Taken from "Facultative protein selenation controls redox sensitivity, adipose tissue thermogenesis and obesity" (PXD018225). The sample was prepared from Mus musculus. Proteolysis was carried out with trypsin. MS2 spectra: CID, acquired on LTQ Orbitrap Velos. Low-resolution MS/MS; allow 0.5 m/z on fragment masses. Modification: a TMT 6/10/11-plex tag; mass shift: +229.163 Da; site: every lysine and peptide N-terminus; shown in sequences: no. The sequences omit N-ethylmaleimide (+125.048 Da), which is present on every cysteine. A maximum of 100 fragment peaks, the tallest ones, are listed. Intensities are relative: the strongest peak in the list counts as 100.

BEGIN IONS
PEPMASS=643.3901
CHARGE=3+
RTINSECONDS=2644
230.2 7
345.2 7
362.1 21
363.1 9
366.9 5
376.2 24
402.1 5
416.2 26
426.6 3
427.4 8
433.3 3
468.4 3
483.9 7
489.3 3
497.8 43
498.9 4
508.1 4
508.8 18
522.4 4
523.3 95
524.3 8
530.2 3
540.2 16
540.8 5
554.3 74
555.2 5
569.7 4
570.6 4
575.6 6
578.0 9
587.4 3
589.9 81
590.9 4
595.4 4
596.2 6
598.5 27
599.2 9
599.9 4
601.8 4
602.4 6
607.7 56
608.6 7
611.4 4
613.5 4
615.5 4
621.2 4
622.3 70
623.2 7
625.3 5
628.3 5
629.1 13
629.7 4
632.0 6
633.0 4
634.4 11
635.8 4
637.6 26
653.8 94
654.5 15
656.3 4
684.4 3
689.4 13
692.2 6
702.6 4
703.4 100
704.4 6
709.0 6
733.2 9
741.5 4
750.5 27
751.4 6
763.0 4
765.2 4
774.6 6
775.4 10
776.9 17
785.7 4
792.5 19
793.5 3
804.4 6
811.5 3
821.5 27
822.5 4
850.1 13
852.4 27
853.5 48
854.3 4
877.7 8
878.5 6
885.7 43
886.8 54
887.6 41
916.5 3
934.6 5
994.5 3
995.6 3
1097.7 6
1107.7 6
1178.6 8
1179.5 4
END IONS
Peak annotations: 376.2 is y1, 523.3 is y2, 622.3 is y3, 750.5 is y4, 821.5 is y5, 934.6 is y6, 1097.7 is y7, 792.5 is y9++, 345.2 is b1, 416.2 is b3++, 994.5 is b4, 497.8 is b4++, 1107.7 is b5, 554.3 is b5++, 1178.6 is b6, 589.9 is b6++, 653.8 is b7++, 703.4 is b8++, 776.9 is b9++, 684.4 is b2-H2O, 637.6 is prec-H2O+++, 524.3 is y2 M+1, 623.2 is y3 M+1, 751.4 is y4 M+1, 822.5 is y5 M+1, 1179.5 is b6 M+1
Candidates, best first:
#1 DKEYLAQVFK - secure
PTMs: only the fixed ones
Molecular formula: C82[13C]12H149N16[15N]3O23
Mass error: +5.0 ppm
Intensity explained: 53%
Backbone bonds with an ion: 8 of 9
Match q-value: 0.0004
Protein: ATP synthase subunit s, mitochondrial (Dmac2l, Q9CRA7)
Protein's organism: Mus musculus
Precursor neutral mass: 1927.148 Da
Residues the ladder does not order: K2-E3